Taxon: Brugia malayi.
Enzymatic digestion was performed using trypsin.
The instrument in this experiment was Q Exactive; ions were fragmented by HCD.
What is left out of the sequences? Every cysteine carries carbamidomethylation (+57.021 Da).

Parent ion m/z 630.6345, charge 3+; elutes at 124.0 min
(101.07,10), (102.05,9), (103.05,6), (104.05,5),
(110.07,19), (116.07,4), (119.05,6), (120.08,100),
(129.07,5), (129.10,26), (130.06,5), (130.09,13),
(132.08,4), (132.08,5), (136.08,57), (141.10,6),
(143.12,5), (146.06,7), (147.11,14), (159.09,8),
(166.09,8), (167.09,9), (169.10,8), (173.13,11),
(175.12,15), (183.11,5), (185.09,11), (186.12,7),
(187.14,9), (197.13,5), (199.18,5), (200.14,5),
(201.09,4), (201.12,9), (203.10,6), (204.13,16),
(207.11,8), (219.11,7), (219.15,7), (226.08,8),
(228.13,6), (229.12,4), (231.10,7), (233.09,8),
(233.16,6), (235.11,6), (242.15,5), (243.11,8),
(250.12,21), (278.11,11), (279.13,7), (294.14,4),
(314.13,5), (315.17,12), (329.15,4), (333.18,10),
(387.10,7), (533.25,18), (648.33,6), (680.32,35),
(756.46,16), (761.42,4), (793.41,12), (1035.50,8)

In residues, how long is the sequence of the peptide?
The peptide has 16 residues.

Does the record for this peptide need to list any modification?
No modifications to list.

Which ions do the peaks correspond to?
y1 (147.11) | y2 (204.13) | y3 (333.18) | y3 2+ (167.09) | y5 (533.25) | y6 (680.32) | y7 (793.41) | y9 (1035.50) | b2 (278.11) | y1-H2O (129.10) | y1-NH3 (130.09) | y2-H2O (186.12) | y3-H2O (315.17) | a2 (250.12) | TT-H2O internal (185.09) | AE internal (201.09) | TT internal (203.10) | FA internal (219.11) | TE internal (231.10) | QL internal (242.15) | NQ internal (243.11) | imm Q (101.07) | imm E (102.05) | imm F (120.08) | imm Y (136.08)

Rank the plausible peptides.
{"NYTTEFVNQLFAEEGK": "99%"}

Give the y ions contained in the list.
y1, y2, y3, y5, y6, y7 and y9.

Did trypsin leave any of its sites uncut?
Zero.

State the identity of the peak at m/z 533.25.
For m/z 533.25, the assignment is y5: the last 5 residues (AEEGK), charge 1+.

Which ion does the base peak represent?
The annotation at m/z 120.08 is imm F, which stands for the immonium ion of phenylalanine.